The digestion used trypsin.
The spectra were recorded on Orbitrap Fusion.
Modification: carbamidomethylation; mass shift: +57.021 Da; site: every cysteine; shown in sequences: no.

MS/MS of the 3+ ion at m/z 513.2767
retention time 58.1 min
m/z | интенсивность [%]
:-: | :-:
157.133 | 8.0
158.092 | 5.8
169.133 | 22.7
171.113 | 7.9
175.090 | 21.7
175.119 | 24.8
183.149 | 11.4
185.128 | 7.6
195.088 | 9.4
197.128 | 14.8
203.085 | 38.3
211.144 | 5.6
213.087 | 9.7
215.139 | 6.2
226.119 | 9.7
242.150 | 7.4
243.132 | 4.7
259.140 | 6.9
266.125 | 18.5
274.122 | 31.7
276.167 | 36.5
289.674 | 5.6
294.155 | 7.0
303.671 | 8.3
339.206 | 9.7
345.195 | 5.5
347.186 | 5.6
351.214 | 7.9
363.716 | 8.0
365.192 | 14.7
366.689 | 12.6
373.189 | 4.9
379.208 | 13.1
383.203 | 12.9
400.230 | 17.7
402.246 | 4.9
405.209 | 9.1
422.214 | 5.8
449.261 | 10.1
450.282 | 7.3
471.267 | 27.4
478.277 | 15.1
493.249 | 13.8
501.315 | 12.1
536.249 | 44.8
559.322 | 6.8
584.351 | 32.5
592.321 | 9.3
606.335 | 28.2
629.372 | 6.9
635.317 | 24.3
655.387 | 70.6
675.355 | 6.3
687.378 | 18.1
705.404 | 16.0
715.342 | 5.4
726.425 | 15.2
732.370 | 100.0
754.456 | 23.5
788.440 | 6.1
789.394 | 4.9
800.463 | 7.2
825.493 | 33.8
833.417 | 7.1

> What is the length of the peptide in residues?
Number of residues: 14.

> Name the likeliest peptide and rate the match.
1. IAGHVQVTPVMETR - almost certain

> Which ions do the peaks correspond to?
a2 157.133, y1-17 158.092, y1 175.119, b2 185.128, b3 242.150, y2-17 259.140, AGH internal 266.125, y2 276.167, GHV internal 294.155, b6(2+) 303.671, a4 351.214, HVQ internal 365.192, y6(2+) 366.689, b4 379.208, y3 405.209, GHVQ internal 422.214, a5 450.282, b5 478.277, y4 536.249, b6 606.335, y5 635.317, b7 705.404, y6-17 715.342, y6 732.370, b8-18 788.440, y7 833.417
Probable second peptide in the scan: LEEQTPDPQVQVR (3+), giving b2 243.132, y3 402.246, y4 501.315, y5 629.372, y6 726.425